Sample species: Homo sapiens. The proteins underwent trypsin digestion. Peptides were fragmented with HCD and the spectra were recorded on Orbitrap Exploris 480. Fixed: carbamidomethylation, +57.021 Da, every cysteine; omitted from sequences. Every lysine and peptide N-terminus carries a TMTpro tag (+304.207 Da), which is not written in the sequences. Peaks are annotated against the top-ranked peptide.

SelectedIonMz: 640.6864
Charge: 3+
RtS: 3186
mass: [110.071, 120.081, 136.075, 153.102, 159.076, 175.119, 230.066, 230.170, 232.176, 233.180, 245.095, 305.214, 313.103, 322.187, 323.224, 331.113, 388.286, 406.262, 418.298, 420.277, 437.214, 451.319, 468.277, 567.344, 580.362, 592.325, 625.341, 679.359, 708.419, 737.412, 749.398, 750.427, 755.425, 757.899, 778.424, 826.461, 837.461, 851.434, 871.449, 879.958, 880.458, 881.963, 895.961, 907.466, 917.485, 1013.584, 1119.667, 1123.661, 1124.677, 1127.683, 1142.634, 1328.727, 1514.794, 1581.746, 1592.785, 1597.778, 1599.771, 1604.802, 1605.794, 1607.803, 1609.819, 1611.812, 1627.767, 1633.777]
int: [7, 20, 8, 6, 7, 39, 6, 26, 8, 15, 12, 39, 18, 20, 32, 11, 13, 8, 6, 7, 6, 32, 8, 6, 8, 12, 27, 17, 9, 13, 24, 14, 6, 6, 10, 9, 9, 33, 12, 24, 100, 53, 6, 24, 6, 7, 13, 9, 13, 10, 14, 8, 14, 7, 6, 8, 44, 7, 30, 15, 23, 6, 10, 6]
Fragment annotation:
- immonium F, 120.081
- y1, 175.119
- tag ion, 305.214
- b1, 406.262
- b3, 592.325
- b4, 679.359
- y3-NH3, 750.427
- y10++, 757.899
- b5, 778.424
- b6, 907.466
- y5, 1013.584
- y6, 1142.634
- y8, 1328.727
- y10, 1514.794
Peptide call: TGESVEFVCKR [very high, 99%]
Precursor mass error: -3.0 ppm
Backbone bonds with an ion: 6 of 10
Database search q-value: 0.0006
Species: Homo sapiens